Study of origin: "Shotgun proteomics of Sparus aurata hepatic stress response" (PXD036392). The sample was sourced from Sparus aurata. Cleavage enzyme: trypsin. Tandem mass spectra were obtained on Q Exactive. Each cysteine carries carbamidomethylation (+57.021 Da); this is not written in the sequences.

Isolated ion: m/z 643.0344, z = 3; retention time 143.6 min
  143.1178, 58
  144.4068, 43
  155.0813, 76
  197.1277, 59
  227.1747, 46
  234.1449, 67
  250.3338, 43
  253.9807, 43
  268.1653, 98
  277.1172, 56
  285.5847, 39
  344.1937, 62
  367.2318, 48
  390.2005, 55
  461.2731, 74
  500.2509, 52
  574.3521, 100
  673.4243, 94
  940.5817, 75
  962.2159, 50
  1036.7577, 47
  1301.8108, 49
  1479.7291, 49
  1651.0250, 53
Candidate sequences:
- QIFELLDQPGLVLVQSK [90%]
Modifications: none
Formula: C89H147N21O26
Matched intensity: 50%
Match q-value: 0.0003
Taxon: Sparus aurata
Annotation: 234.1449 y2+, 268.1653 internal PGL, 344.1937 y3-H2O+, 367.2318 internal PGLV, 390.2005 internal IFE, 461.2731 y4+, 500.2509 b4-H2O+, 574.3521 y5+, 673.4243 y6+, 940.5817 y9+